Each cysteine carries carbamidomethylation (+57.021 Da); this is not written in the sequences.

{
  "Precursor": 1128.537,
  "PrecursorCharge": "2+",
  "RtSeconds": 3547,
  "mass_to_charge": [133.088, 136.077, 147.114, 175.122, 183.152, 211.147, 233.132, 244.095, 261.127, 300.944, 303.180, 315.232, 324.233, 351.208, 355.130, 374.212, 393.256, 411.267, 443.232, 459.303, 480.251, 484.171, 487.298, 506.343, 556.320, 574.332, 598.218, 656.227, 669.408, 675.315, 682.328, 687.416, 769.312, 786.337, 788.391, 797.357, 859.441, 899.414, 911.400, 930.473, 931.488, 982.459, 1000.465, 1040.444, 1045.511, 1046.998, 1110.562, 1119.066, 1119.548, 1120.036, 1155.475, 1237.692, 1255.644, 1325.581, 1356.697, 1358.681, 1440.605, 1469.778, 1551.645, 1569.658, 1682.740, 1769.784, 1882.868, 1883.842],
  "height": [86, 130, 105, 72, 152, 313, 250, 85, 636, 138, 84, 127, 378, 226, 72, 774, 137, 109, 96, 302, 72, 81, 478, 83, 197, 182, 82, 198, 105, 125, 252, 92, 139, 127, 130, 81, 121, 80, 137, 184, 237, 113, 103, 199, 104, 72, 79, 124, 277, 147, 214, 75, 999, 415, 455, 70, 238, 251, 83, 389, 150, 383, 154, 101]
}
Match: YPIISIEDGLDENDW(+15.99)EGFK 90%
Modified residues: oxidation on W15 | Elemental formula: C102H146N22O36 | Cleavages seen: 16 of 18 | Taxon: Carnobacterium divergens | Measured neutral mass: 2255.059 Da
Fragment ions: 136.077 (immonium Y); 147.114 (y1+); 183.152 (int PI-CO); 211.147 (int PI); 233.132 (a2+); 244.095 (int EN); 261.127 (b2+); 324.233 (int PII); 351.208 (y3+); 374.212 (b3+); 411.267 (int PIIS); 459.303 (a4+); 480.251 (y4+); 487.298 (b4+); 556.320 (b5-H2O+); 574.332 (b5+); 669.408 (b6-H2O+); 682.328 (y5+); 687.416 (b6+); 797.357 (y6+); 911.400 (y7+); 931.488 (b8+); 1040.444 (y8+); 1046.998 (y18++); 1155.475 (y9+); 1325.581 (y11+); 1440.605 (y12+); 1551.645 (y13-H2O+); 1569.658 (y13+); 1682.740 (y14+); 1769.784 (y15+); 1882.868 (y16+)

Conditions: Digestion enzyme: trypsin. Recorded with HCD fragmentation (instrument: Q Exactive HF-X).